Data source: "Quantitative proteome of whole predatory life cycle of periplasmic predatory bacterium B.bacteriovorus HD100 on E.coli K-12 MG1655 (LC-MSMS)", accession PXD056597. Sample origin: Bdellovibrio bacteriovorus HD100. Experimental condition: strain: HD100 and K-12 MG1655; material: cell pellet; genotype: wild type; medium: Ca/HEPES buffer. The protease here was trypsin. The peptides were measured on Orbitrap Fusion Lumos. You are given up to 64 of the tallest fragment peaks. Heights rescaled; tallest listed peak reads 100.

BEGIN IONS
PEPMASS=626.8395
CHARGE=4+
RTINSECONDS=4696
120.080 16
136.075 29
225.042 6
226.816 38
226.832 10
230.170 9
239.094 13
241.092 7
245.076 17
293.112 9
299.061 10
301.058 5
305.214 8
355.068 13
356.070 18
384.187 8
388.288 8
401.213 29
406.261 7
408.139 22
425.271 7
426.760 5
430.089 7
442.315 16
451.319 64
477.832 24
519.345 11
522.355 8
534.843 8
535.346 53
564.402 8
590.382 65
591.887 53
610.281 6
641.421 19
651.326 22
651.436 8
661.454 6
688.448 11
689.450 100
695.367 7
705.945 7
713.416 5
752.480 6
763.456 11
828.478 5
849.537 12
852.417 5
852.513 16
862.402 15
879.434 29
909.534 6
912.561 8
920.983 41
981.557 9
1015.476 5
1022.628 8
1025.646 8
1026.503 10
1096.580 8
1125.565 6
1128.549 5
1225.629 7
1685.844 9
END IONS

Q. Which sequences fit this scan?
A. [TMTpro]-DGSSIDFVQSDSLPTSLK[TMTpro] (0.99)

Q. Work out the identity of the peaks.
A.
F immonium	120.080
intact tag	305.214
y5++	425.271
y1+	451.319
y2+	564.402
b4+	651.326
y3+	651.436
y4+	752.480
y5+	849.537
b6+	879.434
b7+	1026.503
b8+	1125.565
Likely co-fragmented peptide: [TMTpro]-TLAVYEDEVLDAK[TMTpro]K[TMTpro] (4+, m/z 627.37): b2+ 519.345, b3+ 590.382, b4+ 689.450, b5+ 852.513, b6+ 981.557, b7+ 1096.580, b8+ 1225.629